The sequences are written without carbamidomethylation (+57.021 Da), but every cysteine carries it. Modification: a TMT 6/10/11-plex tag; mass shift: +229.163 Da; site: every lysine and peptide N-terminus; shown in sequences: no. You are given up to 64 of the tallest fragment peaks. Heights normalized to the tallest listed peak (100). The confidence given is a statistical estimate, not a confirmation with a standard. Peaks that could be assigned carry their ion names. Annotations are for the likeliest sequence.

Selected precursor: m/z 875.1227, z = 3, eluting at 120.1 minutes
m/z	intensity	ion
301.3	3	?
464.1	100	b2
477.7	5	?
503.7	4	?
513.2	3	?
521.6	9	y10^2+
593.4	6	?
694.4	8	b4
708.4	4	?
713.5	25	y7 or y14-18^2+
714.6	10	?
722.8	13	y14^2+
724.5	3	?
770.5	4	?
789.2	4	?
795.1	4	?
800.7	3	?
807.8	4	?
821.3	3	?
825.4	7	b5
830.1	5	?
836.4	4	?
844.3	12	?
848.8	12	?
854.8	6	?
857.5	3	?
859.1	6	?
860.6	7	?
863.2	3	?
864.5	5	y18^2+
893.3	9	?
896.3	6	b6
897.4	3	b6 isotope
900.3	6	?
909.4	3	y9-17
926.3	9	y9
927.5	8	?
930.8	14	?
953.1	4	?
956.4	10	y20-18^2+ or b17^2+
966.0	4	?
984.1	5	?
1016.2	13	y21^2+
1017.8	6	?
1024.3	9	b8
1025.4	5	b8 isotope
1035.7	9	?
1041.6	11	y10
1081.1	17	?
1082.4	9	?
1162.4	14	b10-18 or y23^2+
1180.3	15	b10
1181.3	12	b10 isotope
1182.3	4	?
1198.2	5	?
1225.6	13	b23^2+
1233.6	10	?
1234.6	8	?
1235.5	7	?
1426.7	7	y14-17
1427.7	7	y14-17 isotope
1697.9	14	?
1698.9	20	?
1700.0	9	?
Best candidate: AYETMAGAGVPFSAN[+0.9840]GRPLASGIR (probable)
Calculated monoisotopic mass: 2622.3427 Da; Matched intensity: 51%; Cleavages seen: 10 of 23; Taxon: Homo sapiens; Precursor neutral mass: 2622.346 Da

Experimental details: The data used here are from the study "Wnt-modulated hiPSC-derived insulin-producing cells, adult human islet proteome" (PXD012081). Sampled organism(s): Homo sapiens. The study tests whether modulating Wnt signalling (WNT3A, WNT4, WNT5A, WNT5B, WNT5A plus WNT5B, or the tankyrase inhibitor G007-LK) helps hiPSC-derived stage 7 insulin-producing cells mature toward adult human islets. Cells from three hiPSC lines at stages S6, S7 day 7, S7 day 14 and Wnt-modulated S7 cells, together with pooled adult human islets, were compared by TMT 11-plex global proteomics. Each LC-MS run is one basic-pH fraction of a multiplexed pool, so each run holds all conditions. Sample details: run type: fraction series; material: hiPSC-derived pancreatic endocrine cells and adult pancreatic islets (mixed in TMT pool); extract: basic pH reversed-phase peptide fraction. Proteins were digested with trypsin. Setup: Orbitrap Fusion, CID. MS2 resolution: low (0.5 m/z tolerance).